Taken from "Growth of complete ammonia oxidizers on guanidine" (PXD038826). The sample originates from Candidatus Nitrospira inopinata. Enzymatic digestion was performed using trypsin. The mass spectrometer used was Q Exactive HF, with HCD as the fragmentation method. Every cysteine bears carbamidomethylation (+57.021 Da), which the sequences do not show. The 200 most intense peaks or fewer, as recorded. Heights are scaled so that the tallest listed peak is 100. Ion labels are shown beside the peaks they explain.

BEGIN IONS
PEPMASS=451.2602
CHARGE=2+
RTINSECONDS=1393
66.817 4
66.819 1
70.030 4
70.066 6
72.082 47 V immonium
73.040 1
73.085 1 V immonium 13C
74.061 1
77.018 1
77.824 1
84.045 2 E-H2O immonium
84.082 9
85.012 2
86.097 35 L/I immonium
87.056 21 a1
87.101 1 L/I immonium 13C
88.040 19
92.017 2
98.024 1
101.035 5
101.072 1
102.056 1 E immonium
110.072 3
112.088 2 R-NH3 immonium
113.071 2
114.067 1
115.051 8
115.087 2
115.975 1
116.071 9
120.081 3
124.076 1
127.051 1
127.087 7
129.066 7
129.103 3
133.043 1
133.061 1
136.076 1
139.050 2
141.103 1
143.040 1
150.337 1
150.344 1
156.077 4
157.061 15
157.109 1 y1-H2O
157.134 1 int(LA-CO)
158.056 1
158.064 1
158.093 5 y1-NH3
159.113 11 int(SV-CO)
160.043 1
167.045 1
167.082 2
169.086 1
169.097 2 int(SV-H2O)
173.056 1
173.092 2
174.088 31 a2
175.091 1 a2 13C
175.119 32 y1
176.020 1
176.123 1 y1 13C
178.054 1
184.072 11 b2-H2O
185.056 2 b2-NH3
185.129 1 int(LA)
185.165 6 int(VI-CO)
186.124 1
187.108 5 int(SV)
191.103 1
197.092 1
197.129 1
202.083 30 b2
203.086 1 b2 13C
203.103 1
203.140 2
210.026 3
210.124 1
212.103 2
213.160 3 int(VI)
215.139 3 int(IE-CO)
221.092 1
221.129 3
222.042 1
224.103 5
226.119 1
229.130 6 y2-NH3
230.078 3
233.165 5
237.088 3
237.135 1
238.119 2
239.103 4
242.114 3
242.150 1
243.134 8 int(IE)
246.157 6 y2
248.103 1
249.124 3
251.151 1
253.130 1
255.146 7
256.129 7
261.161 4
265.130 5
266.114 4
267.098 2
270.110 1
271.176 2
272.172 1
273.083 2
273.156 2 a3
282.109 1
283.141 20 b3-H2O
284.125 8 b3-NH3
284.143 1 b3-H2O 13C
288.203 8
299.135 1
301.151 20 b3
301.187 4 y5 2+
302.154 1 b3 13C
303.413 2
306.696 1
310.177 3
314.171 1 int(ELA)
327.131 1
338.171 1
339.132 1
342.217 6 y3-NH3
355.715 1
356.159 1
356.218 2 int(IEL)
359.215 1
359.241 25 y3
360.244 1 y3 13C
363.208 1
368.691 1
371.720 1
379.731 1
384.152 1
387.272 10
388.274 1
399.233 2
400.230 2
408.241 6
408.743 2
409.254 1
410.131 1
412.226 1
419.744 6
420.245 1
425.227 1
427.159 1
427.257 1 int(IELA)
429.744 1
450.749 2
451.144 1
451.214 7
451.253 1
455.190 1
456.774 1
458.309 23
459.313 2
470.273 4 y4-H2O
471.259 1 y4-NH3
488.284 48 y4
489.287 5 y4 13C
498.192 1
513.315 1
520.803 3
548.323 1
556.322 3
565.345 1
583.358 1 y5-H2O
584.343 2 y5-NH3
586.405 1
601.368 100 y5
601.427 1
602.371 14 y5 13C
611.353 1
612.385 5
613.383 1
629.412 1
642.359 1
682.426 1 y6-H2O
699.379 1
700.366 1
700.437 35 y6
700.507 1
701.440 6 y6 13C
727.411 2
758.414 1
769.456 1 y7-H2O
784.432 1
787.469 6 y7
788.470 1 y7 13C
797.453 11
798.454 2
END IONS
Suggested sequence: NSVIELAR, very strong, 99%
Mods: none
Molecular formula: C38H68N12O13
Calculated mass: 900.5029 Da
Mass error: +3.3 ppm
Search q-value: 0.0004
From protein: Branched-chain-amino-acid aminotransferase (ilvE, A0A0S4KZS2)
Species: Candidatus Nitrospira
Residues the ladder does not order: none